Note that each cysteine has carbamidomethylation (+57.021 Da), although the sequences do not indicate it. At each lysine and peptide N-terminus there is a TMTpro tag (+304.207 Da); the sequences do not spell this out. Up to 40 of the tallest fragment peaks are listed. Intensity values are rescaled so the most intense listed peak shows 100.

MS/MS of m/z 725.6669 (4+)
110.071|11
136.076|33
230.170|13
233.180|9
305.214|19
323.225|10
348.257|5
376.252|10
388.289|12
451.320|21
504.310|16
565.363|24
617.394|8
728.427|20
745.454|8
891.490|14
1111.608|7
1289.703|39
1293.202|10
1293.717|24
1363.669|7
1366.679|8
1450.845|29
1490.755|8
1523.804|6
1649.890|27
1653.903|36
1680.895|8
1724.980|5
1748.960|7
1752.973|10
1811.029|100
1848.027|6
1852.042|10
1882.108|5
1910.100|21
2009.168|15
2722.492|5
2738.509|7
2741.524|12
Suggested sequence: AQIQAQKPSIDVVYYNK plus a sodium ion in place of a proton (+21.982 Da), site not determined (0.90)
Protein match: Sideroflexin-3 (Sfxn3, Q9JHY2)
Location: 303-319
Protein's organism: Rattus norvegicus
Neutral mass: 2898.638 Da
Assignments: 136.076: imm Y | 305.214: tag ion | 348.257: a1 | 376.252: b1 | 451.320: y1 | 504.310: b2 | 565.363: y2 | 617.394: b3 | 728.427: y3 | 745.454: b4 | 891.490: y4 | 1523.804: y10 | 1811.029: b11 | 1882.108: a12 | 1910.100: b12 | 2009.168: b13

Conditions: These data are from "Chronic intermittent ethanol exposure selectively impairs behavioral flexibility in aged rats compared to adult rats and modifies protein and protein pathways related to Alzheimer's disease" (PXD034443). The sample material stems from Rattus norvegicus. Sample conditions: material: hippocampus; time: aged (70 weeks old at start); tmt mix: ethanol gavage and water gavage rats; fraction: 13. Enzyme: trypsin. Note that the instrument was Q Exactive HF.